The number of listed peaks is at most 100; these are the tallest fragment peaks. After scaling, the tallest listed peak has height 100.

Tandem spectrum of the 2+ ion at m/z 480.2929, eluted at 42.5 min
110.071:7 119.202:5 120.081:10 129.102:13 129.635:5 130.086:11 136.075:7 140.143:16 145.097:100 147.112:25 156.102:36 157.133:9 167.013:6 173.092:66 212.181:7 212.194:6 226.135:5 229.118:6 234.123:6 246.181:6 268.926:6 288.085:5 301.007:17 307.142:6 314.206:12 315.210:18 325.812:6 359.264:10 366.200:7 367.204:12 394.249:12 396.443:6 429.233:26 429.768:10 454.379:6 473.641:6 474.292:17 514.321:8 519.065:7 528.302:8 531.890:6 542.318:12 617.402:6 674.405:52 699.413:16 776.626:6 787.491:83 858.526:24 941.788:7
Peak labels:
129.102 y1-18
130.086 y1-17
145.097 a2
147.112 y1
173.092 b2
229.118 int. DL
246.181 y2
314.206 int. LK[+72.0211]
359.264 y3
394.249 y6^2
429.233 int. LK[+72.0211]D
429.768 y7^2
474.292 y4
528.302 int. K[+72.0211]DLV
542.318 int. LK[+72.0211]DL
674.405 y5
787.491 y6
858.526 y7
Top candidate: TALK[+72.0211]DLVK - 90%
Chemical formula: C43H78N10O14
Calculated monoisotopic mass: 958.5699 Da
Cleavages seen: 7 of 7
Stretches of unproven order: none

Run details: The sample was prepared from Frankliniella sp. BIOUG14947-G11. Sample details: material: whole insect; extract: anti-lactyllysine immunoaffinity enrichment. Protease used: trypsin. Fragmentation by HCD; spectra measured on Q Exactive HF.